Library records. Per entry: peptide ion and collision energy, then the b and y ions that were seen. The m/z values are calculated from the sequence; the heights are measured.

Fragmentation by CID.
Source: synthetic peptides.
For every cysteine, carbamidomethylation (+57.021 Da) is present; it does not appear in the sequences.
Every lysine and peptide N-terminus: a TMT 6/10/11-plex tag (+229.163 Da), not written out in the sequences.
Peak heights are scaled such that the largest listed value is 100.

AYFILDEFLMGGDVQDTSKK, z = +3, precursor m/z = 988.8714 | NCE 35
301.207	9	b1
367.270	2	y2(2+)
376.276	20	y1
410.786	4	y3(2+)
461.310	91	y4(2+)
464.271	25	b2
518.824	8	y5(2+)
582.853	9	y6(2+)
611.339	46	b3
632.387	100	y7(2+)
689.901	10	y8(2+)
718.411	19	y9(2+)
724.423	63	b4
733.534	12	y2
746.922	54	y10(2+)
812.442	47	y11(2+)
820.566	20	y3
837.507	41	b5
868.984	19	y12(2+)
921.613	42	y4
942.519	21	y13(2+)
952.534	84	b6
1007.040	67	y14(2+)
1036.640	31	y5
1064.553	40	y15(2+)
1081.577	58	b7
1121.095	51	y16(2+)
1164.699	28	y6
1177.638	28	y17(2+)
1228.645	40	b8
1251.172	29	y18(2+)
1263.767	17	y7
1295.169	7	b19(2+)
1332.703	28	y19(2+)
1341.729	34	b9
1378.794	8	y8
1435.816	9	y9
1472.770	15	b10
1492.837	30	y10
1529.791	5	b11
1586.813	3	b12
1623.878	12	y11
1701.840	17	b13
1736.962	4	y12
1800.908	3	b14
1884.030	1	y13
1928.967	1	b15

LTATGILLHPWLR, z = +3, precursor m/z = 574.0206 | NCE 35
175.119	9	y1
286.171	6	y4(2+)
288.203	4	y2
343.254	4	b1
354.701	32	y5(2+)
411.243	9	y6(2+)
444.302	2	b2
467.785	18	y7(2+)
474.282	11	y3
515.339	7	b3
524.327	4	y8(2+)
552.837	4	y9(2+)
571.335	11	y4
616.387	5	b4
623.890	1	b10(2+)
673.408	52	b5
689.404	4	y12(2+)
708.394	100	y5
716.929	8	b11(2+)
773.471	21	b12(2+)
786.492	70	b6
821.478	40	y6
899.576	46	b7
934.562	12	y7
1012.660	61	b8

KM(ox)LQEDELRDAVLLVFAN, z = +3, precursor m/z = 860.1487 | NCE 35
351.166	6	y3
450.235	2	y4
563.319	2	y5
587.428	2	b1
610.341	8	b6(2+)
674.863	4	b7(2+)
731.405	2	b8(2+)
734.464	8	b2
737.899	4	y13(2+)
775.471	2	y7
802.420	4	y14(2+)
809.455	2	b9(2+)
866.449	2	y15(2+)
902.487	4	b11(2+)
952.022	23	b12(2+)
1008.564	38	b13(2+)
1065.106	81	b14(2+)
1114.640	100	b15(2+)
1188.174	23	b16(2+)
1223.693	9	b17(2+)

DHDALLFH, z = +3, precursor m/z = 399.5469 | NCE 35
156.077	19	y1
241.632	28	b2(2+)
265.160	1	y4(2+)
299.145	100	b3(2+)
300.679	5	y5(2+)
303.145	12	y2
334.664	79	b4(2+)
345.197	10	b1
358.192	4	y6(2+)
391.206	37	b5(2+)
416.229	21	y3
426.722	2	y7(2+)
447.748	30	b6(2+)
482.256	17	b2
521.282	8	b7(2+)
529.313	32	y4
597.283	3	b3
600.350	22	y5
668.320	5	b4
715.377	8	y6
781.404	3	b5
894.488	2	b6